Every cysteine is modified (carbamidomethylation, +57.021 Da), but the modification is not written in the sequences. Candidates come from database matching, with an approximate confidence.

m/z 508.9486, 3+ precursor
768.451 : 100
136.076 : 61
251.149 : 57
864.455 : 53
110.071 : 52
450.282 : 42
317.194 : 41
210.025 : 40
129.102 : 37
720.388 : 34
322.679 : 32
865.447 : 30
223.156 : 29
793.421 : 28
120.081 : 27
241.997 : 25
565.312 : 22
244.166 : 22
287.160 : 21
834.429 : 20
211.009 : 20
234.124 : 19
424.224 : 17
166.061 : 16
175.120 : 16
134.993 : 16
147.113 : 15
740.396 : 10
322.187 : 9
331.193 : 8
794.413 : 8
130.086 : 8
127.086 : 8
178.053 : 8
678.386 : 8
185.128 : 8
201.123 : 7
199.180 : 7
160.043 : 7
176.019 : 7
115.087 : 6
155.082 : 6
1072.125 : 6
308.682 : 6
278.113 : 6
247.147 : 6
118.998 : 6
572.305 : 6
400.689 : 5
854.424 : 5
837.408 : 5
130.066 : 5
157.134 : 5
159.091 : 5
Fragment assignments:
110.071: immonium H
120.081: immonium F
129.102: y1-H2O
130.086: y1-NH3
147.113: y1
223.156: a2
247.147: b4 2+
251.149: b2
287.160: b5-NH3 2+
322.187: b6-H2O 2+
322.679: b6-NH3 2+
331.193: b6 2+
424.224: b8 2+
450.282: y3
565.312: y4
678.386: y5
793.421: y6
864.455: y7
Best match: HLKNPAADLDFRK
Chance of being right: 99%
Molecular formula: C68H109N21O19
Monoisotopic mass: 1523.8209 Da
Intensity explained: 44%
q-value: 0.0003
Protein match: Protein smoothened (smo, P91682)
Protein positions: 897-909
Protein's organism: Drosophila melanogaster
Observed mass: 1523.824 Da
Stretches of unproven order: H1-L2, K3-N4, P5-A6, F11-R12

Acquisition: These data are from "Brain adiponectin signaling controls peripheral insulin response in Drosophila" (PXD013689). In terms of species, the sample is from Drosophila melanogaster. Recorded for this sample: material: whole larvae lysate; extract: anti-Myc immunoprecipitation. Cleavage enzyme: trypsin. The experiment used Q Exactive as its mass spectrometer.